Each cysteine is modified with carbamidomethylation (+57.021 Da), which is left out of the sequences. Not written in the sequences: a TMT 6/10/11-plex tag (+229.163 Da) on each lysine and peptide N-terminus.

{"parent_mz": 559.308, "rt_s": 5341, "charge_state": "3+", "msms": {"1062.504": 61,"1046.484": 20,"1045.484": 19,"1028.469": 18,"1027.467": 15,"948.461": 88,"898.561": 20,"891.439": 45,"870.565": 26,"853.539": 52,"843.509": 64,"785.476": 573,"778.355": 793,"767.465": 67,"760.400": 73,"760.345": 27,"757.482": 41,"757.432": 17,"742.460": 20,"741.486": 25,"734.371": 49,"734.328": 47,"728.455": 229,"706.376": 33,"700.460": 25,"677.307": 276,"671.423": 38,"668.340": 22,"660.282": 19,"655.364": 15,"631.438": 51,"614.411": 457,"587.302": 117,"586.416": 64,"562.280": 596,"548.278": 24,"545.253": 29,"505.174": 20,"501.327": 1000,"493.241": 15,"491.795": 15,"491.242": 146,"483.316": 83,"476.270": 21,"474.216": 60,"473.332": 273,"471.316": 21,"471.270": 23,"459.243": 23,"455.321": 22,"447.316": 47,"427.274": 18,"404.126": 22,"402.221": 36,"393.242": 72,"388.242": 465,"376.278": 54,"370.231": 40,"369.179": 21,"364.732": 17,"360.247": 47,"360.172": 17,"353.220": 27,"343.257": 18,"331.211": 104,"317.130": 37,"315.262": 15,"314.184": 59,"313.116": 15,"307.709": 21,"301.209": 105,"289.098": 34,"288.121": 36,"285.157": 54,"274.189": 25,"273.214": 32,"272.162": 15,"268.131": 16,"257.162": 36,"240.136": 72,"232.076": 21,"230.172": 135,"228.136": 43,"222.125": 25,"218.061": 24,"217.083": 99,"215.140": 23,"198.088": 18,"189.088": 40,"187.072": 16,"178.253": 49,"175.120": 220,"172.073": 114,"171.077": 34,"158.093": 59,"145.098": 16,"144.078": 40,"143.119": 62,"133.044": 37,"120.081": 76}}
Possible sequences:
1) ASIINGITDACGVR | 0.99
Modified residues: only the fixed ones
Elemental formula: C67[13C]4H123N20[15N]O23S
Explained intensity: 82%
Cleavages seen: 13 of 13
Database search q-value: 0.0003
Source protein: Aldehyde oxidase and xanthine dehydrogenase molybdopterin binding (Dhaf_3146, B8G1B6)
Protein positions: 878-891
Protein's organism: Desulfitobacterium hafniense
Peptide ends: one end was not made by the enzyme
Stretches of unproven order: none
Ion assignments: 133.044: Imm-C(cam) | 144.078: NG-28 internal | 158.093: y1-17 | 172.073: NG internal | 175.120: y1 | 187.072: DA internal | 189.088: TD-28 internal | 215.140: IT internal | 217.083: TD internal | 218.061: CG internal | 228.136: IN internal | 230.172: tag ion | 232.076: AC internal | 257.162: y2-17 | 272.162: GIT internal | 273.214: a1 | 274.189: y2 | 285.157: ING internal | 288.121: TDA internal | 289.098: ACG internal | 301.209: b1 | 314.184: y3-17 | 317.130: CGV internal | 331.211: y3 | 360.247: a2 | 370.231: b2-18 | 388.242: b2 | 404.126: DACG internal | 459.243: y13^3+ | 473.332: a3 | 474.216: y4-17 | 483.316: b3-18 | 491.242: y4 | 501.327: b3 | 545.253: y5-17 | 562.280: y5 | 586.416: a4 | 614.411: b4 | 660.282: y6-17 | 677.307: y6 | 700.460: a5 | 728.455: b5 | 757.482: a6 | 760.345: y7-18 | 767.465: b6-18 | 778.355: y7 | 785.476: b6 | 870.565: a7 | 891.439: y8 | 898.561: b7 | 948.461: y9 | 1045.484: y10-17 | 1046.484: y10-17 13C | 1062.504: y10

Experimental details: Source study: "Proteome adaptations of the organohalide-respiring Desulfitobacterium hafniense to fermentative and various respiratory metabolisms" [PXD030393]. Biological source: Desulfitobacterium hafniense DCB-2. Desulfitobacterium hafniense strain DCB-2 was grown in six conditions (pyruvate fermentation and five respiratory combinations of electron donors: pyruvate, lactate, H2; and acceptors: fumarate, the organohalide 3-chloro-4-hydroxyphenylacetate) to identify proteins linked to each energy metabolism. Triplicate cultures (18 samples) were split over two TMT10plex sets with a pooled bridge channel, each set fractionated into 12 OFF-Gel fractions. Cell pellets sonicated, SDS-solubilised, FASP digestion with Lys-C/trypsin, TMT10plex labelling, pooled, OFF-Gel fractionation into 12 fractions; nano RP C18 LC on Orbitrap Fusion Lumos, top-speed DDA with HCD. Recorded for this sample: strain: DCB-2; material: cells; extract: OFF-Gel peptide fraction; fraction: 06. Proteins were proteolysed with trypsin. Acquisition: HCD on Orbitrap Fusion Lumos.